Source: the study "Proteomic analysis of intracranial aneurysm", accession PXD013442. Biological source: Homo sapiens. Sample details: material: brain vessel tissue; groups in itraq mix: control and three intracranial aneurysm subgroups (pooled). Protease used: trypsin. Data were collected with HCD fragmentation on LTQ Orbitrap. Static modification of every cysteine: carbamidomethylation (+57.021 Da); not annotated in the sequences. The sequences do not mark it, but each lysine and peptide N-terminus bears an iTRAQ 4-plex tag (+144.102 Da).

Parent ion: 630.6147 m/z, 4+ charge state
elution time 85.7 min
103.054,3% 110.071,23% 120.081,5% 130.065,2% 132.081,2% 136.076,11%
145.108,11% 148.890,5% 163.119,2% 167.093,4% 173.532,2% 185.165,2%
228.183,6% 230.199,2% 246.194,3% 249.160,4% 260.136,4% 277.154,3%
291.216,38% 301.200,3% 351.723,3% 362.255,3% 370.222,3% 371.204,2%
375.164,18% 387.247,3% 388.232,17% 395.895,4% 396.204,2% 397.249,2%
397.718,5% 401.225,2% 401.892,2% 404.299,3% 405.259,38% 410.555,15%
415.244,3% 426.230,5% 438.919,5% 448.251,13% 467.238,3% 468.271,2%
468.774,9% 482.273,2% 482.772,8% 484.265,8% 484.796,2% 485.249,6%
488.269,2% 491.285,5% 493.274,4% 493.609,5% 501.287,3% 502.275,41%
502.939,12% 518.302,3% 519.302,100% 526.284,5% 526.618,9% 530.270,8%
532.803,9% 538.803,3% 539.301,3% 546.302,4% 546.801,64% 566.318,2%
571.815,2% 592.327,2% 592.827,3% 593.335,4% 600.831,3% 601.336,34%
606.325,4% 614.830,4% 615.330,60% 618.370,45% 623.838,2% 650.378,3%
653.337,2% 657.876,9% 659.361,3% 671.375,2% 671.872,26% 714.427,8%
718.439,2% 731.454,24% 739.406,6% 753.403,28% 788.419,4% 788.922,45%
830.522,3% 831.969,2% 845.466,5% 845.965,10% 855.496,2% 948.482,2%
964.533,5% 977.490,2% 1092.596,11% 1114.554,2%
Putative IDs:
1. DDFKGLQHLYALVLVNNK (0.99)
Modifications: only the fixed ones
Elemental formula: C108[13C]9H187N28[15N]3O30
Calculated mass: 2518.4273 Da
Precursor mass error: +0.9 ppm
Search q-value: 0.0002
Protein match: Biglycan (BGN, P21810)
Taxon: Homo sapiens
Observed mass: 2518.430 Da
Peak assignments:
ion	m/z
imm(H)	110.071
imm(F)	120.081
imm(Y)	136.076
whole tag	145.108
int(LY-CO)	249.160
b1	260.136
int(LY)	277.154
y1	291.216
b2	375.164
y2-H2O	387.247
y2-NH3	388.232
b4 2+	397.718
y2	405.259
b8 3+	410.555
b5 2+	426.230
b9 3+	448.251
b6 2+	482.772
int(HLYA)	485.249
y3-H2O	501.287
y3-NH3	502.275
y3	519.302
b11 3+	526.284
b11 3+ isotope	526.618
b7 2+	546.801
b8-H2O 2+	606.325
b8 2+	615.330
y4	618.370
b9 2+	671.872
y11 2+	714.427
y5	731.454
b10 2+	753.403
b11 2+	788.922
y6	830.522
b12 2+	845.466
b12 2+ isotope	845.965
b6	964.533
b7	1092.596